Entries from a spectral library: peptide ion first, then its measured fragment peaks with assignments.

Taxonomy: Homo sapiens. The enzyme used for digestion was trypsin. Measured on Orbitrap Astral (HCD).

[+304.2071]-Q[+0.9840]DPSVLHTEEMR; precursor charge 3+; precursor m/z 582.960
110.07	100	H immonium
114.05	11	?
175.12	13	y(1)+
230.16	12	?
246.13	12	?
251.15	15	LH internal
284.17	15	?
306.16	50	y(2)+
322.22	13	?
401.68	58	y(6)++
408.97	19	?
488.92	15	?
534.96	17	?
542.27	12	y(9)-H2O++
544.63	12	?
549.28	66	b(2)+
564.25	20	y(4)+
600.35	11	?
617.34	14	?
618.83	18	?
628.71	15	?
639.32	12	?
647.28	18	y(5)-H2O+
665.30	17	y(5)+
666.30	19	?
697.29	11	?
715.35	37	b(4)-H2O+
726.42	11	?
733.37	26	b(4)+
741.32	11	?
753.41	11	?
769.45	11	?
802.35	58	y(6)+
832.43	17	b(5)+
885.47	26	?
915.43	41	y(7)+
934.98	12	?
945.52	24	b(6)+
1101.54	21	y(9)+
1456.64	12	?
Match confidence: 98%